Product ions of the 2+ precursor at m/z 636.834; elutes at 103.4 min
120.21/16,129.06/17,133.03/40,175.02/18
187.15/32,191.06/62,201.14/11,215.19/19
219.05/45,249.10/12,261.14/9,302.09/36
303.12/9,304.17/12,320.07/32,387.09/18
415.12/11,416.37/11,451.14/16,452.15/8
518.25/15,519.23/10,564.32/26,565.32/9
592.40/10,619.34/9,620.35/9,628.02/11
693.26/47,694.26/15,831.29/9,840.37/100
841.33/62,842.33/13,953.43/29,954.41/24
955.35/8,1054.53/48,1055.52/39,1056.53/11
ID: AFTLFELFER (99%)
Chemical formula: C62H89N13O16; Share of listed intensity explained: 68%; Bond coverage: 8 of 9; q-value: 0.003; Measured neutral mass: 1271.653 Da; Residues whose order the peaks leave open: A1-F2
Labelled peaks:
840.37 → y6
191.06 → a2
841.33 → y6 M+1
1054.53 → y8
693.26 → y5
219.05 → b2
1055.52 → y8 M+1
302.09 → b3-H2O
320.07 → b3
953.43 → y7
564.32 → y4
175.02 → y1
451.14 → y3
694.26 → y5 M+1
304.17 → y2
415.12 → b4-H2O
628.02 → precursor-H2O^2
201.14 → b2-H2O
592.40 → y9-H2O^2
565.32 → y4 M+1

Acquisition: Enzyme: trypsin. Mass spectrometer: Orbitrap Fusion. Fragmentation method: HCD. Expect fragment mass errors of up to 0.5 m/z.